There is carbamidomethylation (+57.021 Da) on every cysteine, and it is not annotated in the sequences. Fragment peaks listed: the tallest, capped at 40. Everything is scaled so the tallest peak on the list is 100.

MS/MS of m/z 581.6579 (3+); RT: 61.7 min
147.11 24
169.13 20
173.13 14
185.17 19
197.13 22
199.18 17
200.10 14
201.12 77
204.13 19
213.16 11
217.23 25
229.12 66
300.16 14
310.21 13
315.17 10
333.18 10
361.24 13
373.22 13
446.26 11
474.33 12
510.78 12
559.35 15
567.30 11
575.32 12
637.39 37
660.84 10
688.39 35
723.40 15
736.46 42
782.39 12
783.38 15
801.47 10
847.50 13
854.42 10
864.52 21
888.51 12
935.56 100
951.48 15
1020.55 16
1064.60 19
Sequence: PVLIGNEPSLGVGHPTR
Confidence: fairly high
PTMs: none; Error: +2.5 ppm; Share of listed intensity explained: 15%; Source protein: Branched-chain-amino-acid aminotransferase, mitochondrial (BCAT2, Q5EA40); Residues: 172-188; Species: Bos taurus
Fragment assignments:
169.13	a2
197.13	b2
310.21	b3
373.22	y3
510.78	y10++
567.30	y5
660.84	y13++
723.40	b7
1020.55	y10

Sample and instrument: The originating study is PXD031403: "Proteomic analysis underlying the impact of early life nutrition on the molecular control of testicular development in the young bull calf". The material is from Bos taurus. Conditions of this sample: material: testes parenchyma. Digestion protease: trypsin. The peptide ions were fragmented by HCD; the mass spectrometer was Q Exactive.